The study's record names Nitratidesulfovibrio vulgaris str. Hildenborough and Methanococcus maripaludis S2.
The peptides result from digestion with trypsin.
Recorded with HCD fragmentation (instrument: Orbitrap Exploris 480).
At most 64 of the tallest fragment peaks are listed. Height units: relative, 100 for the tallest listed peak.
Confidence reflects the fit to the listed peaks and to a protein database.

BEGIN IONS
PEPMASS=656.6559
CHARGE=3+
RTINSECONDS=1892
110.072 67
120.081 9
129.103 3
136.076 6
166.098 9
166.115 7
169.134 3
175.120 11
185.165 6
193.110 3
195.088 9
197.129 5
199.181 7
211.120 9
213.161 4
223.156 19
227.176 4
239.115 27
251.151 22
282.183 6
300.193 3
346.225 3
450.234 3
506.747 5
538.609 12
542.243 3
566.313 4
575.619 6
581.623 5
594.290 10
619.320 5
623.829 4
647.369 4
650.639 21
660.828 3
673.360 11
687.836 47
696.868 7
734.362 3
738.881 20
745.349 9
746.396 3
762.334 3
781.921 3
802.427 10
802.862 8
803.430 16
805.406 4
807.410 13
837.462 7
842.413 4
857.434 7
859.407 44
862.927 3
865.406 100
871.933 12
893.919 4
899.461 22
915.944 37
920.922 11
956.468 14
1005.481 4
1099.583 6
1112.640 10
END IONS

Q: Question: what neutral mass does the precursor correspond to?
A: (m/z − 1.00728) × 3 = 1966.946 Da.

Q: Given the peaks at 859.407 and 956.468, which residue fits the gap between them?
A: Gap of 97.061 observed, consistent with residue mass 97.053 for proline (P).

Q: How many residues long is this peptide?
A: Number of residues: 15.

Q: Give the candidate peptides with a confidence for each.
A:
* HLIDDFRDPAYYTWR (very high)

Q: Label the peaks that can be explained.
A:
mz,ion
175.120,y1
859.407,y6
956.468,y7
687.836,y10++
745.349,y11++
802.862,y12++
915.944,y14++
251.151,b2
594.290,b5
506.747,b8++
346.225,b3-H2O
223.156,a2
199.181,internal-LI-CO
227.176,internal-LI
110.072,imm(H)
120.081,imm(F)
136.076,imm(Y)

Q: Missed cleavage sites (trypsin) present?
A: 1 altogether: after R7.

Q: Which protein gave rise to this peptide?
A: Sulfite reductase, dissimilatory-type subunit beta (dsvB, P45575, Nitratidesulfovibrio vulgaris), residues 360 to 374.

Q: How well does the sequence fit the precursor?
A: Error +6.7 ppm vs. calculated m/z 656.6515.

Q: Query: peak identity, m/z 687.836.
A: m/z 687.836 is y10++: the last 10 residues (FRDPAYYTWR), charge 2+.